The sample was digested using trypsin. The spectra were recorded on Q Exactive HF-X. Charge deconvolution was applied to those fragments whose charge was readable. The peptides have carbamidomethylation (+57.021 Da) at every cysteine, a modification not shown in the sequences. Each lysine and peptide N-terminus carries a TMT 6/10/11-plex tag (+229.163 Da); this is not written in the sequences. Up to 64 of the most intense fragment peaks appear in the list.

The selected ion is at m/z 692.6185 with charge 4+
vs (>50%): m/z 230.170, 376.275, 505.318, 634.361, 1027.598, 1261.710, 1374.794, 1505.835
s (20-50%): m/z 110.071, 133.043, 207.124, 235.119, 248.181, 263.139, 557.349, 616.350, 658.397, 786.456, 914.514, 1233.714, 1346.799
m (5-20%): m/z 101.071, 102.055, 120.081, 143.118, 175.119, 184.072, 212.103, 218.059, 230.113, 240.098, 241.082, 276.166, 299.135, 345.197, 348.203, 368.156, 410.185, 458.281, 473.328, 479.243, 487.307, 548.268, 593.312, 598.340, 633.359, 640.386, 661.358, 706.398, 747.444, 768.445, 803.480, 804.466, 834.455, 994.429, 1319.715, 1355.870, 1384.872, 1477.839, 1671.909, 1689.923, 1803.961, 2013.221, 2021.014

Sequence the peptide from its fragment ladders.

A neutral mass of 2766.445 Da follows from the precursor at m/z 692.6185 with charge 4+.

y series from the C-terminal end, starting value H2O + H+ (19.018):
y1 376.275: +357.257 = K(+229.16)
y2 505.318: +129.043 = E
y3 634.361: +129.043 = E
y4 747.444: +113.083 = L/I
y5 804.466: +57.022 = G
Intact peptide (MH+) less the final y ion: 1962.99 = a gap, not read here

The b ions, taken from the N-terminus, build up from a proton (1.007):
b1 345.197: +344.190 = D with the terminal +229.16
b2 458.281: +113.084 = L/I
b3 557.349: +99.068 = V
b4 658.397: +101.048 = T
b5 786.456: +128.059 = Q
b6 914.514: +128.058 = Q
b7 1027.598: +113.084 = L/I
b9 1261.710: +234.112 = a gap consistent with A + Y, or F + S, or H + P
b10 1374.794: +113.084 = L/I
b11 1505.835: +131.041 = M
b13 1689.923: +184.088 = a gap consistent with P + S
b14 1803.961: +114.038 = N
b16 2021.014: +217.053 = a gap consistent with C(+57.02) + G

b 1803.961 plus y 804.466 differs from the neutral mass plus two protons by 160.03 = C(+57.02)

Partial sequence: DLVTQQL(234.112 Da)LM(184.088 Da)NCGLEEK. I and L are not distinguished.

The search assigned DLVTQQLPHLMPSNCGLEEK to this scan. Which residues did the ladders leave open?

PH accounts for the 234.112 gap (calc. 234.112).
PS accounts for the 184.088 gap (calc. 184.085).
Calculated mass 2766.445 Da; observed 2766.445 Da.

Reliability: high
Labelled peaks: 1261.710 = b9, 634.361 = y3, 376.275 = y1, 505.318 = y2, 1374.794 = b10, 1505.835 = b11, 1027.598 = b7, 230.170 = whole tag, 914.514 = b6, 557.349 = b3, 235.119 = internal-PH, 133.043 = imm. C(cam), 1233.714 = a9, 1346.799 = a10, 616.350 = y3-H2O, 207.124 = internal-PH-CO, 658.397 = b4, 110.071 = imm. H, 786.456 = b5, 458.281 = b2, 804.466 = y5, 1671.909 = b13-H2O, 348.203 = internal-LPH, 487.307 = y2-H2O, 640.386 = b4-H2O, 479.243 = internal-PHLM, 768.445 = b5-H2O, 747.444 = y4, 101.071 = imm. Q, 1803.961 = b14, 345.197 = b1, 1689.923 = b13, 2021.014 = b16, 218.059 = internal-CG, 299.135 = internal-PSN, 1477.839 = a11, 102.055 = imm. E, 230.113 = internal-TQ, 212.103 = internal-TQ-H2O